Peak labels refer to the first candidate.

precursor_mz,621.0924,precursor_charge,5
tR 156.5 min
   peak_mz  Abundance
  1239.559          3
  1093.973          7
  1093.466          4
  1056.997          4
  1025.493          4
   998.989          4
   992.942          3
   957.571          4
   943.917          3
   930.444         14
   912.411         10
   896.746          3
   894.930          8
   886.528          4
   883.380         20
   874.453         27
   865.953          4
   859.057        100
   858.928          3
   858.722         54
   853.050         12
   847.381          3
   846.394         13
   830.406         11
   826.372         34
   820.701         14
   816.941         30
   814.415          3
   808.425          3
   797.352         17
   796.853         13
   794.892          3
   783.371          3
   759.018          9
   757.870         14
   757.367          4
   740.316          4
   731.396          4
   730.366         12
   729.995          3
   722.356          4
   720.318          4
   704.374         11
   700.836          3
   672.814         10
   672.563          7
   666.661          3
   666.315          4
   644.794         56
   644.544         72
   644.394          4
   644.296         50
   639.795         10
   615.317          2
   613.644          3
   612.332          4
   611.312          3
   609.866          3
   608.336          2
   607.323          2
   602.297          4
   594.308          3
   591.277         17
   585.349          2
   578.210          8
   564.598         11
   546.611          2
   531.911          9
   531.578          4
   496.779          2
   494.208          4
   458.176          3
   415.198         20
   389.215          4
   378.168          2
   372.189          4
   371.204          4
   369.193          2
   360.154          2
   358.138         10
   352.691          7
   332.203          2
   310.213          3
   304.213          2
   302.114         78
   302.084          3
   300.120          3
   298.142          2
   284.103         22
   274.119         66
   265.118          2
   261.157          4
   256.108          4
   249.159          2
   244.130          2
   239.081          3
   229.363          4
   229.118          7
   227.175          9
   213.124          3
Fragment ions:
261.157  y(2) +NK
389.215  y(3) +Q
591.277  y(5) +SD
720.318  y(6) +E
883.380  y(7) +Y
730.366  y(12)(2+)
794.892  y(13)(2+) +E
830.406  y(14)(2+) +A
894.930  y(15)(2+) +E
930.444  y(16)(2+) +A
666.315  y(17)(3+) +H
759.018  y(19)(3+) +YD
826.372  y(21)(3+) +SD
858.722  y(22)(3+) +P
302.114  b(2) +DW
415.198  b(3) +I
244.130  y(2)-17
371.204  y(3)-18
372.189  y(3)-17
284.103  b(2)-18
607.323  b(5)-18
274.119  a(2)
300.120  int. PSD
358.138  int. DQN
578.210  int. PSDYD
859.057  y(22)(3+) iso1
Matches:
  DWILPSDYDHAEAEARHLVYESDQNK (prob. 99%)
PTMs: none
Calculated monoisotopic mass: 3100.4163 Da
Precursor error: +3.0 ppm
Bonds covered: 16 of 25
Protein: Calumenin (Calu, O35887)
Species: Mus musculus
Neutral mass: 3100.426 Da

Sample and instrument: Sample: Mus musculus. Sample conditions: material: primary hepatocytes; genotype: liver-specific Cluh knockout. Peptides were generated by digestion with trypsin. Mass spectrometer: Q Exactive. Fragmentation method: HCD.